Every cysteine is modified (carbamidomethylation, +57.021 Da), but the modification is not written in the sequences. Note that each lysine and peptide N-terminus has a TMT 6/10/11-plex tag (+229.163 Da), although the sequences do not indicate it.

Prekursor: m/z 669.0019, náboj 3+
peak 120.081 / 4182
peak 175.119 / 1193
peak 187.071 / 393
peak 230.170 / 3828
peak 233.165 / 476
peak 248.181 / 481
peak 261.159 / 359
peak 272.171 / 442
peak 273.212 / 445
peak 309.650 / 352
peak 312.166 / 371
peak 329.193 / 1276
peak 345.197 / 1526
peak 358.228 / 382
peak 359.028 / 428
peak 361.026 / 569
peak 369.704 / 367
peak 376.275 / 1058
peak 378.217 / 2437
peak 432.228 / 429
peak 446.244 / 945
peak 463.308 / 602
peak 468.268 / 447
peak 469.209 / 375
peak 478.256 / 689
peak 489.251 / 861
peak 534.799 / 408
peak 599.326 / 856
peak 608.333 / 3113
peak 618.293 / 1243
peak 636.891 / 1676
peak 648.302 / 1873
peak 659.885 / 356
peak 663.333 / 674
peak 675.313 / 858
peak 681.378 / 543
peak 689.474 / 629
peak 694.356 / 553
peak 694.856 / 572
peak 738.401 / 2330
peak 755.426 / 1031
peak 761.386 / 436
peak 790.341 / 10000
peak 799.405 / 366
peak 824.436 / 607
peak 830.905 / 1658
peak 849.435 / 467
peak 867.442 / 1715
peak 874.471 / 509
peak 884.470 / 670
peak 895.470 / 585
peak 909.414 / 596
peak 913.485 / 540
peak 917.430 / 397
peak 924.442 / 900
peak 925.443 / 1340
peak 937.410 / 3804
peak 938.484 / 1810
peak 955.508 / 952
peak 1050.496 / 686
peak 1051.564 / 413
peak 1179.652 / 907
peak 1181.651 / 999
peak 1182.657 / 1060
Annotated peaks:
175.119: y1+
272.171: y2+
329.193: y3+
755.426: y8+
378.217: y8++
884.470: y9+
955.508: y10+
478.256: y10++
534.799: y11++
608.333: y12++
694.356: y14++
830.905: y17++
345.197: b1+
432.228: b2+
489.251: b3+
618.293: b4+
675.313: b5+
790.341: b6+
937.410: b7+
1050.496: b8+
312.166: y3-NH3+
468.268: y4-NH3+
681.378: y7-NH3+
738.401: y8-NH3+
369.704: y8-NH3++
867.442: y9-NH3+
938.484: y10-NH3+
1051.564: y11-NH3+
599.326: y12-H2O++
909.414: a7+
663.333: p-NH3+++
187.071: internal-GE
233.165: internal-FL-CO
261.159: internal-FL
120.081: immonium F
230.170: cleaved tag
694.856: y14++ isotope
Suggested sequence: DSGEGDFLAEGGGVRGPR
Confidence: confident
Precursor mass error: -1.2 ppm; Intensity explained: 74%; Bond coverage: 13 of 17; From protein: Fibrinogen alpha chain (FGA, P02671); Protein positions: 21-38; Organism: Homo sapiens; Measured neutral mass: 2003.984 Da

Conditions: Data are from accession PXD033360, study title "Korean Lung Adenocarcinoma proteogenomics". The sample originates from Homo sapiens. The sample was digested using trypsin. Fragmentation was carried out by HCD, with Q Exactive as the instrument.